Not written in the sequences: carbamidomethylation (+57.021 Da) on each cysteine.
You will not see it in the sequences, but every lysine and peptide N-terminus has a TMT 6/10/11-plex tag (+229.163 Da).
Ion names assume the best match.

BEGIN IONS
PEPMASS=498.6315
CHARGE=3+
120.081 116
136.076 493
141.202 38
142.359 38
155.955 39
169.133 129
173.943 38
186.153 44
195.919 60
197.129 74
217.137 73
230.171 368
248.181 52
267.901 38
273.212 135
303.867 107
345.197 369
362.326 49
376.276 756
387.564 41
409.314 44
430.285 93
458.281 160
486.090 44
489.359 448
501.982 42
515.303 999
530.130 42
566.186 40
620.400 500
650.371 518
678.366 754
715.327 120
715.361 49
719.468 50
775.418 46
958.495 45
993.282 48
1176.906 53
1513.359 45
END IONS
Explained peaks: 376.276 = y(1), 489.359 = y(2), 620.400 = y(3), 719.468 = y(4), 345.197 = b(1), 458.281 = b(2), 515.303 = b(3), 678.366 = b(4), 775.418 = b(5), 430.285 = a(2), 650.371 = a(4), 169.133 = int. PV-CO, 197.129 = int. PV, 136.076 = imm Y, 230.171 = cleaved tag
Match: DIGYPVMIK - secure, 99%
Modifications: only the fixed ones
Calculated monoisotopic mass: 1492.8729 Da
Mass error: -0.2 ppm
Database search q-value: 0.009
Order not fixed by the main ion series: none

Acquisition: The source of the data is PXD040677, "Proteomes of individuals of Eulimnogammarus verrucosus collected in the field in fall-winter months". Recorded for this sample: organism: Eulimnogammarus verrucosus; material: whole body; setting: lake littoral, field collected. Cleaved with trypsin. Acquisition was done on Q Exactive HF. Peaks come from MaxQuant's processed lists, in which most multiply charged fragments are given as 1+.